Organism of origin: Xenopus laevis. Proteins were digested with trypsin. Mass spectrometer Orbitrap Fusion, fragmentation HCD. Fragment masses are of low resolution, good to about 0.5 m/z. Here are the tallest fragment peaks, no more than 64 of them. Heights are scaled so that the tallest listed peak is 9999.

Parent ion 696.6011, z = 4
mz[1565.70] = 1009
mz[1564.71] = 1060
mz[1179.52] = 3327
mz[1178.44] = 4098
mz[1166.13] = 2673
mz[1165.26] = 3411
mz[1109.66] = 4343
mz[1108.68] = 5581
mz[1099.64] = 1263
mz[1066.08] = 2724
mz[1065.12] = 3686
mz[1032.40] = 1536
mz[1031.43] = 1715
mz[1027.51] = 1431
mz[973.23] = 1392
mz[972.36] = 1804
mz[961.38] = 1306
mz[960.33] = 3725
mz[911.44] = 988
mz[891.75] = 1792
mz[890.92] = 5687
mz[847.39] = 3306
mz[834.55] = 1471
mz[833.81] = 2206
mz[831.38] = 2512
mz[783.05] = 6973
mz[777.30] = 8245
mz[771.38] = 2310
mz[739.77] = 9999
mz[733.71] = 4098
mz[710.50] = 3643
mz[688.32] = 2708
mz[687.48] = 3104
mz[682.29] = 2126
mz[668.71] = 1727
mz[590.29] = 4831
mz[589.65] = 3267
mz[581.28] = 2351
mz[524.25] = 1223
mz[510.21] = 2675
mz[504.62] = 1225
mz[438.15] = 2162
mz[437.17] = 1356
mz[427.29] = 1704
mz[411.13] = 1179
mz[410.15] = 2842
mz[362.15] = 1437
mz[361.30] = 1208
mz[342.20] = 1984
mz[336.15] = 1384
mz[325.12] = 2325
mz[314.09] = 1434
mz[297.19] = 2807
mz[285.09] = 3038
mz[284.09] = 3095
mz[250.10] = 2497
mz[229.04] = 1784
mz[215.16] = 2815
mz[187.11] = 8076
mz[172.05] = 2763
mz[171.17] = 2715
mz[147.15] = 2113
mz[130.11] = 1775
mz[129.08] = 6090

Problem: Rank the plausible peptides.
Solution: LGNGLLSGEYSKPALEKDNDTAPEHK
Match probability: 0.99
Next best: none found

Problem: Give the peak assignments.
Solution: 129.08: y1-H2O | 147.15: y1 | 171.17: b2 | 284.09: y2 | 314.09: a4 | 325.12: b4-NH3 | 342.20: b4 | 427.29: a5 | 437.17: b5-H2O | 438.15: b5-NH3 | 510.21: y4 | 581.28: y5 | 682.29: y6 | 710.50: y19^3 | 739.77: y20^3 | 777.30: y21^3 | 783.05: y14^2 | 833.81: y23^3 | 847.39: y15^2 | 890.92: y16^2 or y25^3 | 911.44: y8 | 972.36: y17^2 | 1027.51: y18-H2O^2 | 1065.12: y19^2 | 1099.64: y20-H2O^2 | 1108.68: y20^2 | 1165.26: y21^2 | 1564.71: y14 | 1565.70: y14 M+1

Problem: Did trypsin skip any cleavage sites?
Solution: 1 altogether: after K17.

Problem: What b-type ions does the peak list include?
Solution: b2 and b4.

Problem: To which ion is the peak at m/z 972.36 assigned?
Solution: mz=972.36; ion=y17^2; description=the last 17 residues (YSKPALEKDNDTAPEHK), charge 2+

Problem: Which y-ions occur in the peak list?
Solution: y1, y2, y4, y5, y6, y8, y14, y15, y17, y19, y20, y21 and y23.